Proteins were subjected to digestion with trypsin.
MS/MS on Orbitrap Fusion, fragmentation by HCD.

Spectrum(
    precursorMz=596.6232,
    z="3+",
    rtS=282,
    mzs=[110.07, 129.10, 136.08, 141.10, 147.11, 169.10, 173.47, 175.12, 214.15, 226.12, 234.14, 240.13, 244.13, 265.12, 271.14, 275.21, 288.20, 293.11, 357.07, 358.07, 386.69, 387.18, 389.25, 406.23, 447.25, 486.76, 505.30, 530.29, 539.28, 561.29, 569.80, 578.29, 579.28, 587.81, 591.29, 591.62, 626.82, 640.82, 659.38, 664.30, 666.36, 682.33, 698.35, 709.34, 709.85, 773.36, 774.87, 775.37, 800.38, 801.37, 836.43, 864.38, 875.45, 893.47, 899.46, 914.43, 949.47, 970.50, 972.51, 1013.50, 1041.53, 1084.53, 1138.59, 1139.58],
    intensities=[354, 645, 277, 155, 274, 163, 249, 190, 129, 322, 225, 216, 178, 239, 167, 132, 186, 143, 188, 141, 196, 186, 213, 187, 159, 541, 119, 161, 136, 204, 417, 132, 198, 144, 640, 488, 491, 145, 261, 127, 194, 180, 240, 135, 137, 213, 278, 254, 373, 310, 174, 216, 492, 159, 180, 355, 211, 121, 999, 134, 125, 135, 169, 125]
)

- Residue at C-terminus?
  Lysine (K).

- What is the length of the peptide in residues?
  Residues: 15.

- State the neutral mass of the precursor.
  The calculation (m/z − 1.00728) × 3 returns 1786.848 Da.

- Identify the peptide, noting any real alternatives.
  {"DKYEPAAVSEHGDK(+114.04)K": "very strong"}

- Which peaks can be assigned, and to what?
  110.07 -> immonium H; 129.10 -> y1-H2O; 136.08 -> immonium Y; 147.11 -> y1; 226.12 -> b2-H2O; 240.13 -> int PAA; 244.13 -> b2; 389.25 -> y2; 561.29 -> y4; 578.29 -> y10++; 626.82 -> y11++; 682.33 -> y12-H2O++; 698.35 -> y5; 775.37 -> b7; 914.43 -> y7; 1013.50 -> y8; 1084.53 -> y9

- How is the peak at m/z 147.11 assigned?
  The peak at m/z 147.11 is the ion y1, which here means the last residue (K), charge 1+.

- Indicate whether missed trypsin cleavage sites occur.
  Missed sites: 1, after K2.

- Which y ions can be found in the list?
  y1, y2, y4, y5, y7, y8, y9, y10 and y11.

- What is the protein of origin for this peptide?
  Sodium/potassium-transporting ATPase subunit alpha-1 (Atp1a1, Q8VDN2), residues 8 to 22.